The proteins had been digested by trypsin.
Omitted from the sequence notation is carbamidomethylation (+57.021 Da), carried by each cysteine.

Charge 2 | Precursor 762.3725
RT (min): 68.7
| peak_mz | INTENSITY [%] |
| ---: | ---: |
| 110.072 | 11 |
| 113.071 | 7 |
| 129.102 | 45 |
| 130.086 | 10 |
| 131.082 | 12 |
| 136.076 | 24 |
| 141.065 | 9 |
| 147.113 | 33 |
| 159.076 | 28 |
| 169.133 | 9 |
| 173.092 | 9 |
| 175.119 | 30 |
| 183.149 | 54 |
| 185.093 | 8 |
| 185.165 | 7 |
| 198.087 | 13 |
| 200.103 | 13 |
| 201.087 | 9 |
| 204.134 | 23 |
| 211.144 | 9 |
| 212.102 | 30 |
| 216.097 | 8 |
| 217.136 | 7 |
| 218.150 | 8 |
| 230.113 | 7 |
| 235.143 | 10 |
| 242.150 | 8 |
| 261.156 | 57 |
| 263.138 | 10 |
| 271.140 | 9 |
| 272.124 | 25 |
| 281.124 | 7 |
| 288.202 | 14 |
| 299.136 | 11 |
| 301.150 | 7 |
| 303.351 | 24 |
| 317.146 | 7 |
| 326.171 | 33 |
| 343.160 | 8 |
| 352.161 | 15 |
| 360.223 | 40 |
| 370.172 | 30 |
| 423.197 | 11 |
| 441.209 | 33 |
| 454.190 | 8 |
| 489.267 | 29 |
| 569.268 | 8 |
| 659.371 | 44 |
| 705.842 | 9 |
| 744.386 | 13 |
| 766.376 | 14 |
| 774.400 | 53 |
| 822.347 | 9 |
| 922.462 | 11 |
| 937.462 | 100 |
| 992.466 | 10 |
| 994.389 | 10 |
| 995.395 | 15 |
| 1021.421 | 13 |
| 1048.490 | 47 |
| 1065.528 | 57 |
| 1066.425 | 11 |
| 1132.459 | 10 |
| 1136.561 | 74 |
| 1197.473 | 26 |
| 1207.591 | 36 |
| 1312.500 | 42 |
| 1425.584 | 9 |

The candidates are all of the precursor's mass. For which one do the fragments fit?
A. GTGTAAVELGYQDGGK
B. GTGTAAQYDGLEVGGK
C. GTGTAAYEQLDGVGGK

B fits best. b and y ions matched in the spectrum: 9 for A, 14 for B and 11 for C.

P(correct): 99%
Marked peaks:
937.462 → y9+
1136.561 → y11+
1065.528 → y10+
261.156 → y3+
774.400 → y8+
1048.490 → y10-NH3+
129.102 → y1-H2O+
659.371 → y7+
360.223 → y4+
1207.591 → y12+
147.113 → y1+
441.209 → b6-H2O+
370.172 → b5-H2O+
212.102 → GTA-H2O internal
489.267 → y5+
159.076 → b2+
136.076 → imm. Y
204.134 → y2+
200.103 → AQ internal
198.087 → b3-H2O+
131.082 → a2+
299.136 → b4-H2O+
130.086 → y1-NH3+
141.065 → b2-H2O+
173.092 → TA internal
271.140 → AAQ internal
569.268 → b7-H2O+
343.160 → EVGG internal
216.097 → b3+
317.146 → b4+
230.113 → GTA internal
301.150 → GTAA internal